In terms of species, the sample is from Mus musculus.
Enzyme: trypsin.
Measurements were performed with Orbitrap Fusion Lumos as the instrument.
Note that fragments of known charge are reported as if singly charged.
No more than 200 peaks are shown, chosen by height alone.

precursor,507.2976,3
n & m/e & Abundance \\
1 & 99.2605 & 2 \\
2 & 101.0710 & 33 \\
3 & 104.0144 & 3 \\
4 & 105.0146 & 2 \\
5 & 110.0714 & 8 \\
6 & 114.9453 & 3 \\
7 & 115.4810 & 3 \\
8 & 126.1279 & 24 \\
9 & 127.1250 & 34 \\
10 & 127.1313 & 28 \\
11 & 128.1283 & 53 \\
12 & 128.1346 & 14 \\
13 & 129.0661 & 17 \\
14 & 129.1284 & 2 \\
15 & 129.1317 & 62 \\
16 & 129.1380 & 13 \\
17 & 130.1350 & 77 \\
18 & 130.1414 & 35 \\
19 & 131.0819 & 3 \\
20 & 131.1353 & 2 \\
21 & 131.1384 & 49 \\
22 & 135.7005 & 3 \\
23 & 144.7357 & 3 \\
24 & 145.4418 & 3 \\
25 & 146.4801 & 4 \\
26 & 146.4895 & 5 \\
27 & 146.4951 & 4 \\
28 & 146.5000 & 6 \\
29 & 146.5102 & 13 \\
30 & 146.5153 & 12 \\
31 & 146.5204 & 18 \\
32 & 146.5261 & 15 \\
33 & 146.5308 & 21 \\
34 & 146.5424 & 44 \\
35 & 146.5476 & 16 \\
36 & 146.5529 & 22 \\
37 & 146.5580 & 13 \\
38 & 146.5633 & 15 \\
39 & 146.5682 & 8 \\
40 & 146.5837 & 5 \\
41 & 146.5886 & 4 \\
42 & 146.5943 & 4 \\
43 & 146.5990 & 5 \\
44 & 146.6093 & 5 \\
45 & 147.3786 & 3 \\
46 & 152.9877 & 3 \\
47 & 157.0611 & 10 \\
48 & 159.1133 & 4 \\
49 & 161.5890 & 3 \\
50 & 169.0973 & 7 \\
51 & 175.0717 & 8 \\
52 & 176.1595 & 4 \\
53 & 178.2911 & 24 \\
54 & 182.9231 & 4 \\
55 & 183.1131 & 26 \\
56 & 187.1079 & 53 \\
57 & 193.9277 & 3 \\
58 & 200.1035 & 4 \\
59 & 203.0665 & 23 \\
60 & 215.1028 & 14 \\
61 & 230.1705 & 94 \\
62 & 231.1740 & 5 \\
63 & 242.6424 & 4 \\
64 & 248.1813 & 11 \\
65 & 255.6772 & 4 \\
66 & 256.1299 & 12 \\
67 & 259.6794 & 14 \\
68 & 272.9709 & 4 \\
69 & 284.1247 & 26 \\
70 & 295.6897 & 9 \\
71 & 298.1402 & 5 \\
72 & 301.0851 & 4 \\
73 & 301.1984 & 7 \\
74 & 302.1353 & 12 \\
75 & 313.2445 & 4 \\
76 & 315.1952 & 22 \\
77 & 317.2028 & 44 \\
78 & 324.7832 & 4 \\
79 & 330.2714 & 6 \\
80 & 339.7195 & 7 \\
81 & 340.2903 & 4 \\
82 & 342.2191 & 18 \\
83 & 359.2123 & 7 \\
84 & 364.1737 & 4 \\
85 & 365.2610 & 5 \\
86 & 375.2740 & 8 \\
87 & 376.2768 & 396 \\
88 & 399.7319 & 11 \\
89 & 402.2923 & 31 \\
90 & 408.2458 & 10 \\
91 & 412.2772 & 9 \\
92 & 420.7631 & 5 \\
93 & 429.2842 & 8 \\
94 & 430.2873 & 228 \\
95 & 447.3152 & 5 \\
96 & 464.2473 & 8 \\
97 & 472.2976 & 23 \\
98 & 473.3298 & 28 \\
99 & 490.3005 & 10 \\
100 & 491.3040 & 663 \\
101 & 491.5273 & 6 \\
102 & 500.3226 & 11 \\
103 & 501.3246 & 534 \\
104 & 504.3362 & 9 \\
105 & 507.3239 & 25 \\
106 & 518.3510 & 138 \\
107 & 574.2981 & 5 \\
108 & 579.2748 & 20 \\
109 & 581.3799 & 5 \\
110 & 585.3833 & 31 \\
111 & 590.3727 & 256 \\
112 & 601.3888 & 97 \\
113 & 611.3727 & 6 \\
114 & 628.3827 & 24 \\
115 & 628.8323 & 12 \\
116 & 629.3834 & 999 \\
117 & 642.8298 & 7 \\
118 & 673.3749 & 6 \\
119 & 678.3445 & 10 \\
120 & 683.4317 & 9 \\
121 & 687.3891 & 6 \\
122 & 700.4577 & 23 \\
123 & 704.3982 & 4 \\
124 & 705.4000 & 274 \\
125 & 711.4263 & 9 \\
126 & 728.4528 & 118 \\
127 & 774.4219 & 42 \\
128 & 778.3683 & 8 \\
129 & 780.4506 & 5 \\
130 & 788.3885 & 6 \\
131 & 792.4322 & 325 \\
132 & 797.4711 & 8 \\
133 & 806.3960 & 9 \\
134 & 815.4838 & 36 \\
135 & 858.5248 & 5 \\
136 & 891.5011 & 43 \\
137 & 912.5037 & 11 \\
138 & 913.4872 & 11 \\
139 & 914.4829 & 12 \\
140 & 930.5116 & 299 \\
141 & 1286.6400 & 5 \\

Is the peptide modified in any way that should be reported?
Yes. Modification list: a TMT 6/10/11-plex tag on the N-terminus and a TMT 6/10/11-plex tag on K10.

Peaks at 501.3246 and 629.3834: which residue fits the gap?
Here the gap is 128.0588, a match for glutamine (Q) with its residue mass of 128.0586.

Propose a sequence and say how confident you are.
[TMT6plex]-SLAQVSDVDK[TMT6plex] (99%)

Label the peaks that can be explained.
y1 = 376.2768; y2 = 491.3040; y3 = 590.3727; y3^2+ = 295.6897; y4 = 705.4000; y5 = 792.4322; y6 = 891.5011; b1 = 317.2028; b2 = 430.2873; b3 = 501.3246; b4 = 629.3834; b5 = 728.4528; b6 = 815.4838; b7 = 930.5116; y4-18 = 687.3891; y5-18 = 774.4219; b2-18 = 412.2772; b4-18 = 611.3727; b5-17 = 711.4263; b6-18 = 797.4711; b7-18 = 912.5037; b7-17 = 913.4872; a2 = 402.2923; a3 = 473.3298; a4 = 601.3888; a5 = 700.4577; int(VS-28) = 159.1133; int(VS-18) = 169.0973; int(SD-28) = 175.0717; int(VS) = 187.1079; int(AQ) = 200.1035; int(SD) = 203.0665; int(DV) = 215.1028; int(VSD-18) = 284.1247; int(VSD) = 302.1353; Imm-Q = 101.0710; whole tag = 230.1705; tag reporter = 126.1279; tag reporter = 127.1250; tag reporter = 127.1313; tag reporter = 128.1283; tag reporter = 128.1346; tag reporter = 129.1284; tag reporter = 129.1317; tag reporter = 129.1380; tag reporter = 130.1350; tag reporter = 130.1414; tag reporter = 131.1353; tag reporter = 131.1384; whole tag iso1 = 231.1740; b7-17 iso1 = 914.4829

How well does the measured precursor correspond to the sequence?
The calculated value is m/z 507.2959, and the resulting error is +3.3 ppm.